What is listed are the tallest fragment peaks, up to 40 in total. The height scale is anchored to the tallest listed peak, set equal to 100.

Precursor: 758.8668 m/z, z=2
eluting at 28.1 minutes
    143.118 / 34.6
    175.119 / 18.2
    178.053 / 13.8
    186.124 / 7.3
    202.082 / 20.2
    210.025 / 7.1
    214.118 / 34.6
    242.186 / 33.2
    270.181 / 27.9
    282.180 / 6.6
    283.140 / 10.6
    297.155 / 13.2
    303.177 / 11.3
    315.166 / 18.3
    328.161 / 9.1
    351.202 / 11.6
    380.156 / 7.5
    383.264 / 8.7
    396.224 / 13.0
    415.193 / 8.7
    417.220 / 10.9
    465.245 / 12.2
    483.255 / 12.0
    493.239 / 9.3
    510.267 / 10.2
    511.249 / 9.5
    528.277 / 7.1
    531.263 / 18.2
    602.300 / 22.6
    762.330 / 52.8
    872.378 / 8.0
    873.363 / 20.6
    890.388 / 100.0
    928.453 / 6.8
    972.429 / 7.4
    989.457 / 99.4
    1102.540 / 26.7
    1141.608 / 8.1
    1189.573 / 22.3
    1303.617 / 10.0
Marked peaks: 890.388 [y7] | 989.457 [y8] | 762.330 [y6] | 214.118 [b3] | 1102.540 [y9] | 602.300 [y5] | 1189.573 [y10] | 873.363 [y7-NH3] | 202.082 [int NS] | 315.166 [int NSL] | 175.119 [y1] | 531.263 [y4] | 297.155 [int NSL-H2O] | 303.177 [y2] | 417.220 [y3] | 510.267 [b6-H2O] | 1303.617 [y11] | 511.249 [b6-NH3] | 328.161 [b4] | 415.193 [b5] | 972.429 [y8-NH3] | 186.124 [a3] | 528.277 [b6]
Likeliest peptide: GGVNSLVQC[Carbamidomethyl]ANNQR (99%)
PTMs: carbamidomethylation on C9; Chemical formula: C59H101N23O22S; Error: -1.4 ppm; Matched intensity: 71%; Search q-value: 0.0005

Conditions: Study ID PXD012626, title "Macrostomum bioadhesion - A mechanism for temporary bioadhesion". Biological source: Macrostomum lignano. Recorded for this sample: strain: DV1; material: adhesive footprints. The digesting enzyme was trypsin. Spectra from Q Exactive, fragmentation method HCD.